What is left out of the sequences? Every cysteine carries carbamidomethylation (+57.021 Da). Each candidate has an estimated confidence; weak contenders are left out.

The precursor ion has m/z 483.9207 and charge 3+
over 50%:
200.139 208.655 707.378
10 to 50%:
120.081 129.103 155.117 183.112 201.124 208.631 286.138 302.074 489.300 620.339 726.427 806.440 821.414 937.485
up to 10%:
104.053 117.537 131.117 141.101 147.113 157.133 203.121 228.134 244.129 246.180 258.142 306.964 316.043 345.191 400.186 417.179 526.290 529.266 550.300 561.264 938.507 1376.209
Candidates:
1. NIGDIMVSMDKVK: confident, 99%
Mods: none
Elemental formula: C61H108N16O20S2
Mass error: +2.4 ppm
Explained intensity: 50%
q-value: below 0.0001
Protein match: Endoribonuclease YbeY (ybeY, A0A3Q8CKC5)
Location: 93-105
Species: Liquorilactobacillus hordei
Precursor neutral mass: 1448.740 Da
Order not shown by the fragments: N1-I2, G3-D4, D10-K11
Assignments:
mz,ion
147.11,y1
246.18,y2
489.30,y4
620.34,y5
707.38,y6
806.44,y7
937.49,y8
228.13,b2
400.19,b4
129.10,y1-H2O
345.19,y6-H2O^2
200.14,a2
244.13,internal DK
286.14,internal IGD
417.18,internal GDIM
104.05,imm(M)

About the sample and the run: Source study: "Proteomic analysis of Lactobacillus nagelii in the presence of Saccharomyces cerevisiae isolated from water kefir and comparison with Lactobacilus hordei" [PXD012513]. Recorded for this sample: organism: Liquorilactobacillus hordei; strain: TMW 1.1822; material: whole culture cells; treatment: none (single culture); time: 10 hour; medium: water kefir medium. Enzymatic digestion was performed using trypsin. Measured on Q Exactive HF (HCD).